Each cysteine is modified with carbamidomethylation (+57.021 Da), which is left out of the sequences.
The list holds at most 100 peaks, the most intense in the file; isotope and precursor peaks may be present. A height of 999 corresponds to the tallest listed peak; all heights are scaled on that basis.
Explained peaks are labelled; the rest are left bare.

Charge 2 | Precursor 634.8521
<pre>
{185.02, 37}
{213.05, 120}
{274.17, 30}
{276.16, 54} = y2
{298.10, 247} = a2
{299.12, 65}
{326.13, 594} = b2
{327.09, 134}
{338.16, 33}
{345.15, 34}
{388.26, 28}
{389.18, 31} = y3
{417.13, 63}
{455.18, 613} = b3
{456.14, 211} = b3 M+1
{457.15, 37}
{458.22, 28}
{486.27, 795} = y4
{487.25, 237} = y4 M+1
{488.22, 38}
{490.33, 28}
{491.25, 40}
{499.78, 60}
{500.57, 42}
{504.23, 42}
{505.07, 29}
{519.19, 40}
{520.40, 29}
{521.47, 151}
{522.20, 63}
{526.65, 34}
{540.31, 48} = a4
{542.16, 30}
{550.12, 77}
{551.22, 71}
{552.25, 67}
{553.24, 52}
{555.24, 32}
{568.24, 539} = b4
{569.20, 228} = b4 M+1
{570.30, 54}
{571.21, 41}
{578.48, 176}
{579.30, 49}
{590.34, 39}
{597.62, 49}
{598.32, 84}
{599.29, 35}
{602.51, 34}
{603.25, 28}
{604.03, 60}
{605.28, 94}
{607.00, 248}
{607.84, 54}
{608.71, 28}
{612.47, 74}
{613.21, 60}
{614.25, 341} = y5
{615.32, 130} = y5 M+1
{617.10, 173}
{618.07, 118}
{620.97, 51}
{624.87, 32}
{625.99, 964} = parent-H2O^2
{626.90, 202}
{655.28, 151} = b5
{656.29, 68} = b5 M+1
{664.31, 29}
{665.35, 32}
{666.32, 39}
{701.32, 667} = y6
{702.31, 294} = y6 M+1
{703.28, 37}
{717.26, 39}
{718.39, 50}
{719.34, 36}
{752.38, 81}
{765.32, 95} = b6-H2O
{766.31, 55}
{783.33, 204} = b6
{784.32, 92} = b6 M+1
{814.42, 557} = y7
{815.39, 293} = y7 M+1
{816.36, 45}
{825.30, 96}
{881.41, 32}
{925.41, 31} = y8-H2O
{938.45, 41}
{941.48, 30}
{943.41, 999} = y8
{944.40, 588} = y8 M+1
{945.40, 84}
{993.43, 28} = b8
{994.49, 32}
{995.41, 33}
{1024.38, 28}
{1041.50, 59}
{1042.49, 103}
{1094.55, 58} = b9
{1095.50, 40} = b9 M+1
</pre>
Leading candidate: (+26.02)-IWELSQPLTR, probability 0.70; or something else, probability 0.30
Neutral mass: 1267.690 Da

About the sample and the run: Experimental condition: run type: standard; material: synthetic tryptic peptide pool. Which instrument and fragmentation? Orbitrap Fusion ETD and CID. Fragment m/z values are accurate only to about 0.5. Origin: chemical peptide synthesis.